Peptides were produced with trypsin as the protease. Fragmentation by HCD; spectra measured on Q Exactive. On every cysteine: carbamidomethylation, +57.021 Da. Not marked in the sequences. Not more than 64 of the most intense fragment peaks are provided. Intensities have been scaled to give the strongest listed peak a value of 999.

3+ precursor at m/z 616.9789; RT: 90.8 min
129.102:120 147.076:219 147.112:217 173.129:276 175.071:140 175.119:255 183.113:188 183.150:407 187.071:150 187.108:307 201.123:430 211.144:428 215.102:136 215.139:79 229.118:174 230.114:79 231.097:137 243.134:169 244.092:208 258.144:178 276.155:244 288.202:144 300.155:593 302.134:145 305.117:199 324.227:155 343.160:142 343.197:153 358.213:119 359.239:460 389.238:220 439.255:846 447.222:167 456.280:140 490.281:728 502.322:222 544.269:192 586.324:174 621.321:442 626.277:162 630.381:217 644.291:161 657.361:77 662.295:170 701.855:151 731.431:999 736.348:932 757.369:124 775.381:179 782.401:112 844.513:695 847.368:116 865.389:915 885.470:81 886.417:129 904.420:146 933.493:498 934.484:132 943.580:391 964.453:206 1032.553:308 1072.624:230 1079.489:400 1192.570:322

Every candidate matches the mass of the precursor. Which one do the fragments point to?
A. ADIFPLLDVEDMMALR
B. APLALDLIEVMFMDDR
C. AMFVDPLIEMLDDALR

A, which is ADIFPLLDVEDMMALR.

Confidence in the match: very high
Peak assignments:
  736.348 y6
  865.389 y7
  439.255 internal PLLD
  490.281 y4
  300.155 b3
  359.239 y3
  621.321 y5
  1079.489 y9
  1192.570 y10
  175.119 y1
  964.453 y8
  544.269 b5
  775.381 y13++
  447.222 b4
  324.227 internal PLL
  701.855 y12++
  187.071 b2
  288.202 y2
  358.213 internal IFP
  885.470 b8
  657.361 b6